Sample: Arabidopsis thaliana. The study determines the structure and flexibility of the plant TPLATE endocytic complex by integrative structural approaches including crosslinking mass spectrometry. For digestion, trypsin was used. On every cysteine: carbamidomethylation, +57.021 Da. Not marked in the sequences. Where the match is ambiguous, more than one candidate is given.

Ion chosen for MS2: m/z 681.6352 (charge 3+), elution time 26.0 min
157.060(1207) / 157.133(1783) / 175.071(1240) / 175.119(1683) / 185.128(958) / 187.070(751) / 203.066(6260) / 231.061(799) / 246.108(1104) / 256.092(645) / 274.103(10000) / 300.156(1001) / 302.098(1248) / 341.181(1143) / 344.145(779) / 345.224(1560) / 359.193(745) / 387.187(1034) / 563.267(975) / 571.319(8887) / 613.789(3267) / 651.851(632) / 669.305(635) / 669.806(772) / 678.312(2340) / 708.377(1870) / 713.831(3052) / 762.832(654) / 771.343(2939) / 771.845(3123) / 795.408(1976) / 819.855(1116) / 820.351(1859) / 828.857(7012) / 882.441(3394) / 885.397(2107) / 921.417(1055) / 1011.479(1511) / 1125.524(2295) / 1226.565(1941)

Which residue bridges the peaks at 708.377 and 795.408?
With a residue mass of 87.032, serine (S) matches the gap of 87.031.

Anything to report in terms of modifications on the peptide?
None to report.

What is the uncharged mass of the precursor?
Neutral mass = 3 × (m/z − 1.00728) = 2041.884 Da.

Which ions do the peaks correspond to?
y1 (175.119) | y3 (345.224) | y5 (571.319) | y6 (708.377) | y7 (795.408) | y8 (882.441) | y9 (1011.479) | y10 (1125.524) | y10^2 (563.267) | y11 (1226.565) | y11^2 (613.789) | y12^2 (678.312) | y13^2 (713.831) | y14^2 (771.343) | y15^2 (828.857) | y16^2 (885.397) | b2 (203.066) | b3 (274.103) | b4 (387.187) | y12-H2O^2 (669.305) | y14-NH3^2 (762.832) | y15-H2O^2 (819.855) | y15-NH3^2 (820.351) | b3-H2O (256.092) | a2 (175.071) | a3 (246.108) | a4 (359.193) | internal AL-CO (157.133) | internal AL (185.128) | internal DA (187.070) | internal DD (231.061) | internal DAL (300.156) | internal DDA (302.098) | internal LDD (344.145) | y12-H2O^2 13C (669.806) | y14^2 13C (771.845)

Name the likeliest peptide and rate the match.
SDALDDAETNESSHPEGIR
Chance of being right: 0.99